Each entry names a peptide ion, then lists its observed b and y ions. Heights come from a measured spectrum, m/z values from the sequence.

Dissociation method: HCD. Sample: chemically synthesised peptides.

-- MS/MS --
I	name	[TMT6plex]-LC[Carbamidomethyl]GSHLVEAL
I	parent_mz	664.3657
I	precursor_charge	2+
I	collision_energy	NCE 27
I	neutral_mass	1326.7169
#m/z (Th),Abundance,Ion
996.550,40,b7
897.481,90,b6
784.397,90,b5
647.338,30,b4
598.818,730,b9(2+)
563.300,1000,b8(2+)
544.334,10,y5
498.779,520,b7(2+)
449.244,550,b6(2+)
431.250,20,y4
392.702,340,b5(2+)
343.254,20,b1
332.182,20,y3
203.139,20,y2
132.102,20,y1

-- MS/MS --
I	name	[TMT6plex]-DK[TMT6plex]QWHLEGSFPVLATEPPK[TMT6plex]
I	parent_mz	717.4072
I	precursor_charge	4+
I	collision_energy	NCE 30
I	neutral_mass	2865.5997
#m/z (Th),Abundance,Ion
1153.652,21,b5
1149.120,62,b16(2+)
1034.075,62,b14(2+)
998.556,146,b13(2+)
942.014,448,b12(2+)
892.480,42,b11(2+)
871.509,31,y6
843.954,427,b10(2+)
800.472,42,y5
770.420,125,b9(2+)
723.402,31,b15(3+)
699.424,94,y4
698.393,52,b7(2+)
689.719,62,b14(3+)
666.040,281,b13(3+)
633.872,31,b6(2+)
628.345,365,b12(3+)
595.323,167,b11(3+)
577.330,62,b5(2+)
570.381,1000,y3
562.972,240,b10(3+)
513.949,42,b9(3+)
473.328,240,y2
376.276,271,y1
345.197,31,b1
285.694,635,y3(2+)
237.168,52,y2(2+)

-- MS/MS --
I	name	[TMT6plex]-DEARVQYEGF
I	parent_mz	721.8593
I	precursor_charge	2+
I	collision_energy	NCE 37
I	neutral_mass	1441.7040
#m/z (Th),Abundance,Ion
1277.632,34,b9
1220.611,51,b8
1098.521,864,y9
1091.568,51,b7
969.479,712,y8
928.505,119,b6
898.442,85,y7
800.446,169,b5
701.378,102,b4
643.272,34,y5
639.320,407,b9(2+)
610.809,1000,b8(2+)
546.288,237,b7(2+)
545.277,373,b3
515.214,34,y4
474.240,610,b2
464.756,390,b6(2+)
400.727,85,b5(2+)
352.150,34,y3
345.197,576,b1
223.108,305,y2
166.086,475,y1

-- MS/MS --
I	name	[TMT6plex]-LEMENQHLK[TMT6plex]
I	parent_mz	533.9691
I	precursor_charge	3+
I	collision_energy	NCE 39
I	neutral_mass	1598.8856
#m/z (Th),Abundance,Ion
974.481,170,b6
868.520,10,y5
846.423,200,b5
754.477,10,y4
732.380,280,b4
626.419,240,y3
612.816,10,b8(2+)
603.337,270,b3
564.805,10,y7(2+)
556.274,70,b7(2+)
489.360,1000,y2
472.297,380,b2
434.764,30,y5(2+)
376.276,930,y1
343.254,110,b1
313.713,290,y3(2+)

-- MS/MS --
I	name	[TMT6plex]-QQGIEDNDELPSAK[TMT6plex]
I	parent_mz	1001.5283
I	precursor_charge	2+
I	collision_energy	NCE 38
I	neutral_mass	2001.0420
#m/z (Th),Abundance,Ion
1371.659,40,b10
1346.664,10,y10
1258.575,110,b9
1217.621,20,y9
1129.532,130,b8
1102.594,40,y8
1014.505,40,b7
988.551,20,y7
900.462,170,b6
873.524,80,y6
785.435,110,b5
744.482,130,y5
656.393,180,b4
631.398,1000,y4
543.309,310,b3
534.345,80,y3
486.287,300,b2
447.313,230,y2
376.276,450,y1
358.229,630,b1

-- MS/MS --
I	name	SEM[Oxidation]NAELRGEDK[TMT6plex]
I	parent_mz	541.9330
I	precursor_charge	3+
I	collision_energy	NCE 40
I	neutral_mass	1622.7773
#m/z (Th),Abundance,Ion
704.359,169,y10(2+)
677.367,461,y4
630.841,1000,y9(2+)
620.345,67,y3
573.819,708,y8(2+)
549.197,22,b5
538.301,674,y7(2+)
491.303,214,y2
473.780,989,y6(2+)
417.238,202,y5(2+)
376.276,438,y1
364.117,67,b3
217.082,337,b2